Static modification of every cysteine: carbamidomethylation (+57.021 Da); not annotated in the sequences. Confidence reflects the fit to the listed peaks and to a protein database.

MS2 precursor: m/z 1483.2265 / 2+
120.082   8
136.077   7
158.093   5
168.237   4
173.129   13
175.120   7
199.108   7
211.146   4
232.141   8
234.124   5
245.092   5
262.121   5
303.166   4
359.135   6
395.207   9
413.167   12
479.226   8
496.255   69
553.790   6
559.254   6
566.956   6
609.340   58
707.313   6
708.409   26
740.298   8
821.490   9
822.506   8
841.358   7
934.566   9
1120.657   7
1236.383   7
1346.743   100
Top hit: SLNFNMSVSSM[Oxidation]EYIPEGEILVITYGR
Confidence in the match: leaning
Close rivals: SLNFNM[Oxidation]SVSSMEYIPEGEILVITYGR - doubtful
Positional isomers that this scan does not fully resolve.
Protein match: Serine-threonine kinase receptor-associated protein (STRAP, Q9Y3F4) | Protein's organism: Homo sapiens
Fragment assignments for the first candidate:
120.082   8 immonium F
136.077   7 immonium Y
158.093   5 y1-NH3
168.237   4 unassigned
173.129   13 a2
175.120   7 y1
199.108   7 unassigned
211.146   4 int(IP)
232.141   8 y2
234.124   5 int(NF-CO)
245.092   5 unassigned
262.121   5 int(NF)
303.166   4 unassigned
359.135   6 unassigned
395.207   9 y3
413.167   12 int(PEGE)
479.226   8 y4-NH3
496.255   69 y4
553.790   6 unassigned
559.254   6 b5-NH3
566.956   6 unassigned
609.340   58 y5
707.313   6 unassigned
708.409   26 y6
740.298   8 unassigned
821.490   9 y7
822.506   8 unassigned
841.358   7 unassigned
934.566   9 y8
1120.657   7 y10
1236.383   7 unassigned
1346.743   100 y12

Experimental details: Taxon: Homo sapiens. For digestion, trypsin was used. Fragmentation used: HCD.